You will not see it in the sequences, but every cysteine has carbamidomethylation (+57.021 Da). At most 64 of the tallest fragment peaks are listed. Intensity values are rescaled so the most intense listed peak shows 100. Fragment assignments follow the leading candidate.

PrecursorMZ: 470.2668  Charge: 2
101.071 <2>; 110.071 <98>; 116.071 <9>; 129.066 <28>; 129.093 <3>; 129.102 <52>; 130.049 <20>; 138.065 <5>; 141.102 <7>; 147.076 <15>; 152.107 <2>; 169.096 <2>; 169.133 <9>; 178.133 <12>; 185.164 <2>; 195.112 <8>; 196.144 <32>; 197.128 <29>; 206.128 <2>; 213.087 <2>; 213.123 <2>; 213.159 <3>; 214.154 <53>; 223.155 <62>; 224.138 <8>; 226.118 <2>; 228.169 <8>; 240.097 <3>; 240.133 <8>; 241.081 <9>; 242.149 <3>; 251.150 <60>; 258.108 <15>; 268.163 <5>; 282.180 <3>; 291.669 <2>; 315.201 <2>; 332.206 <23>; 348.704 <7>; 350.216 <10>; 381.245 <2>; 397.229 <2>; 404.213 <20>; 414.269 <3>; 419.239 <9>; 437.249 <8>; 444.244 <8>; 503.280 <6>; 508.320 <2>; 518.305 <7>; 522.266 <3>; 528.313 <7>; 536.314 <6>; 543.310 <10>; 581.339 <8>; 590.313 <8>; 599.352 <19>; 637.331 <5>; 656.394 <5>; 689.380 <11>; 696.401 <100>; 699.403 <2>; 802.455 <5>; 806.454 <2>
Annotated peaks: 101.071 (Q immonium) | 110.071 (H immonium) | 129.066 (y1-H2O) | 130.049 (y1-NH3) | 147.076 (y1) | 185.164 (int. LV-CO) | 213.159 (int. LV) | 223.155 (a2) | 228.169 (int. VK) | 251.150 (b2) | 258.108 (y2-H2O) | 315.201 (int. SVK) | 332.206 (b3-H2O) | 350.216 (b3) | 397.229 (b7 2+) | 404.213 (y3) | 414.269 (int. VSVK) | 419.239 (b4-H2O) | 437.249 (b4) | 444.244 (int. SVKE) | 503.280 (y4) | 508.320 (a5) | 518.305 (b5-H2O) | 536.314 (b5) | 590.313 (y5) | 689.380 (y6) | 802.455 (y7)
Assignment: HLVSVKEQ
How sure: high
Alternative assignments: nothing close
PTMs: none | Molecular formula: C41H70N12O13 | Error: +0.5 ppm | Source protein: Large ribosomal subunit protein uL30 (rpmD, P19947) | Location: 52-59 | Species: Bacillus subtilis | Precursor neutral mass: 938.519 Da

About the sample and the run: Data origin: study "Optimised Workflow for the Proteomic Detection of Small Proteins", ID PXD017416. Sample: Bacillus subtilis subsp. subtilis str. 168. Sample details: strain: 168 trp+; material: cells (intracellular proteins); extract: Lys-C digest; method: Q Exactive, HCD. Which fragmentation method? HCD.